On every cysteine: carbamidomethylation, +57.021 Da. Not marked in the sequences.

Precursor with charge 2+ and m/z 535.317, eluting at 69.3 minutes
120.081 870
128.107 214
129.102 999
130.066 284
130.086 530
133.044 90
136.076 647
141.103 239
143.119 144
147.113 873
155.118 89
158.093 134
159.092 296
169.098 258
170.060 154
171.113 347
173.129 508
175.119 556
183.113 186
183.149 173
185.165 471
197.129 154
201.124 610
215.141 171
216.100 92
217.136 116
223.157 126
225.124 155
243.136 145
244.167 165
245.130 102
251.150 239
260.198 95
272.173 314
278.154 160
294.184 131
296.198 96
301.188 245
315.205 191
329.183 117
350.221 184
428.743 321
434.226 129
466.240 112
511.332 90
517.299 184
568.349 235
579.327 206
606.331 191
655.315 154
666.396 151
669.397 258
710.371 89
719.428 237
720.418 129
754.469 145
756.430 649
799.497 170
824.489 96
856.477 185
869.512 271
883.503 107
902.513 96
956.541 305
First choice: LSLSTGPIGPK
P(correct): 0.99
Chemical formula: C48H84N12O15 | Theoretical neutral mass: 1068.6179 Da | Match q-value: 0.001 | Order taken from the database: P7-I8
Explained peaks:
147.113: y1
244.167: y2
301.188: y3
511.332: y5
568.349: y6
669.397: y7
756.430: y8
869.512: y9
956.541: y10
201.124: b2
129.102: y1-H2O
130.086: y1-NH3
183.113: b2-H2O
296.198: b3-H2O
173.129: a2

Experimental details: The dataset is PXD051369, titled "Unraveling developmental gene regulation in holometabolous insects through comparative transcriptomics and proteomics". The sample comes from Bombyx mori. Experimental condition: material: whole animal; time: pupa, day 3 post-pupation; stage: pupa. Proteins were cut into peptides with trypsin. Spectra were acquired by HCD fragmentation; the instrument was Orbitrap Exploris 480.